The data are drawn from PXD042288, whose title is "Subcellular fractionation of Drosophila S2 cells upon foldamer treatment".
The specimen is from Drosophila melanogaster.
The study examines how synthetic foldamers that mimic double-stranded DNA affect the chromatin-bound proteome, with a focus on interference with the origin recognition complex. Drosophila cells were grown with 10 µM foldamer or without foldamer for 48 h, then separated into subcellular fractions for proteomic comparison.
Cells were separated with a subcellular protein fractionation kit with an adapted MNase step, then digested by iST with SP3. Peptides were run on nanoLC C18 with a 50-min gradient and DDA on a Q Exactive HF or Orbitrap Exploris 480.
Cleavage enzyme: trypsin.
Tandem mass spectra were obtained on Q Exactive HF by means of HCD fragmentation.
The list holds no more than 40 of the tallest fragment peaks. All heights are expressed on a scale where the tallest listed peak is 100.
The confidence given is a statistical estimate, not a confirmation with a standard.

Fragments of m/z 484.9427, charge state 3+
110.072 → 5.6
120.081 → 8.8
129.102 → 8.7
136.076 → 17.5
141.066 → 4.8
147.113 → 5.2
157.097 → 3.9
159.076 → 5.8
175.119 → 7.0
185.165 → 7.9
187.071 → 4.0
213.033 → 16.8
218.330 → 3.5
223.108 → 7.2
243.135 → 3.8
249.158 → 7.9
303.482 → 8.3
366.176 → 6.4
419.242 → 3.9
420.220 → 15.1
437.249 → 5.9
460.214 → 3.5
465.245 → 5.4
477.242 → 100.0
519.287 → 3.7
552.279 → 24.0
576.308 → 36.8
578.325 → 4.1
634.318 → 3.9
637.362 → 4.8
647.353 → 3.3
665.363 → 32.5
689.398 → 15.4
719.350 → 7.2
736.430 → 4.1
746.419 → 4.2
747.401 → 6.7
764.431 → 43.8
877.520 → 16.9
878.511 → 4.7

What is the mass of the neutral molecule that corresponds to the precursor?
Applying (m/z − 1.00728) × 3 yields 1451.806 Da.

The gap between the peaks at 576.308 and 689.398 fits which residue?
gap=113.090; residue=leucine or isoleucine (L/I); residue mass=113.084

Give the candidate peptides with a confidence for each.
#1 SVIHDIVLVGGSTR (very strong, 99%)

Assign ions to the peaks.
  110.072 H immonium
  129.102 int. VG-CO
  157.097 int. VG
  175.119 y1
  366.176 int. IHD
  419.242 b4-H2O
  420.220 y4
  437.249 b4
  460.214 y5-NH3
  465.245 int. VIHD
  477.242 y5
  552.279 b5
  576.308 y6
  647.353 b6-H2O
  665.363 b6
  689.398 y7
  746.419 b7-H2O
  764.431 b7
  877.520 b8